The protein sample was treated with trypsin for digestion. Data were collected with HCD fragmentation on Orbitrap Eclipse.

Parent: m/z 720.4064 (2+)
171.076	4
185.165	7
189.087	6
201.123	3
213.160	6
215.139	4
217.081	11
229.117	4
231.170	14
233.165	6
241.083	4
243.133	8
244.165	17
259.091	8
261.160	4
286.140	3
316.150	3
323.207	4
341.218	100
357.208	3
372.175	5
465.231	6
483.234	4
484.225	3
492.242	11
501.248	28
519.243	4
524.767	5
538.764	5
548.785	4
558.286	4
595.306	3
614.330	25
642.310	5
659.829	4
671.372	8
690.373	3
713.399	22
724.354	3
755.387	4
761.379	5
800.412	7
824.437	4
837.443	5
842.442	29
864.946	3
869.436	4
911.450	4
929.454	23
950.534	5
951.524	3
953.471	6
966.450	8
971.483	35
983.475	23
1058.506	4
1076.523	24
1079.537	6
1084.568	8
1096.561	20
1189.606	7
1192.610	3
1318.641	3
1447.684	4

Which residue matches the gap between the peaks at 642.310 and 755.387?
The separation is 113.077, consistent with leucine or isoleucine (L/I) at residue mass 113.084.

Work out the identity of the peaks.
| m/z | ion |
|---|---|
| 231.170 | y2 |
| 229.117 | b2 |
| 286.140 | b3 |
| 642.310 | b6 |
| 755.387 | b7 |
| 869.436 | b8 |
| 983.475 | b9 |
| 1096.561 | b10 |
| 213.160 | y2-H2O |
| 966.450 | b9-NH3 |
| 1079.537 | b10-NH3 |
| 1192.610 | b11-NH3 |
| 201.123 | a2 |

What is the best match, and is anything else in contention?
IDGVEQLNNILVI
Confidence: 0.99
Alternatives: n/a